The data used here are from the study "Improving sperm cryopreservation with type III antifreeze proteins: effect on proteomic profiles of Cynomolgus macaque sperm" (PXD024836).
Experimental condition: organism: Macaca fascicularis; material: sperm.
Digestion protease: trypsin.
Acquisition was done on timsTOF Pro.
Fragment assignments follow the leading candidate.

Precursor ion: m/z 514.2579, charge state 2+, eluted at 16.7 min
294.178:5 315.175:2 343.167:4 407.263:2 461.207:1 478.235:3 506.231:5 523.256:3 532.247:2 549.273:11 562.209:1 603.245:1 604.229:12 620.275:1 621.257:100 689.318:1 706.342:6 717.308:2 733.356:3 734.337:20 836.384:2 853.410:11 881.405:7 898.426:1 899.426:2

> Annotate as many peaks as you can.
- 294.178: y2 +FK
- 407.263: y3 +I
- 343.167: b3 +RGE
- 506.231: b4 +Y
- 621.257: b5 +D
- 734.337: b6 +I
- 881.405: b7 +F
- 853.410: y7-H2O
- 603.245: b5-H2O
- 604.229: b5-NH3
- 717.308: b6-NH3
- 315.175: a3
- 478.235: a4
- 706.342: a6

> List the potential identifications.
#1 RGEYDIFK	firm

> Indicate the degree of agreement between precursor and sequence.
Error -11.9 ppm vs. calculated m/z 514.2640.